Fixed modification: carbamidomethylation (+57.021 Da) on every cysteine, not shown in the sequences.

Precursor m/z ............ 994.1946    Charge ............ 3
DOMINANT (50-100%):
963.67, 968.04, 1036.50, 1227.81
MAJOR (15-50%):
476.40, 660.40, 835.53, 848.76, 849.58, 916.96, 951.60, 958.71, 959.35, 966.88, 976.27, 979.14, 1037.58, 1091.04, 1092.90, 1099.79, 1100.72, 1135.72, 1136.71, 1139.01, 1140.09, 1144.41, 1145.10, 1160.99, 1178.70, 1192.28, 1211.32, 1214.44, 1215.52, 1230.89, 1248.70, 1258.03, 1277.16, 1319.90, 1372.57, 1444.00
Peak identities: y6 (660.40) | y12 (1214.44) | b25 2+ (1160.99) | y25-H2O 2+ (1211.32) | y12 13C (1215.52)
Top candidate: GNTVAVITDGTAVLGLGNIGPEASIPVMEGK (prob. 0.60)

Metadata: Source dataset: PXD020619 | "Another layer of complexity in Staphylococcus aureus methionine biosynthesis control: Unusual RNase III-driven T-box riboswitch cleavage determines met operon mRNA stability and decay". The sample originates from Staphylococcus aureus subsp. aureus str. Newman. Sample conditions: strain: Newman; material: cells; medium: chemically defined medium without methionine; treatment: methionine addition after methionine deprivation; dose: 10 mM methionine; time: 240 min after methionine addition; method: Orbitrap Elite, label-free. Peptides were generated by digestion with trypsin. Fragmentation was carried out by CID. The fragment scans are low resolution (about ±0.5 m/z).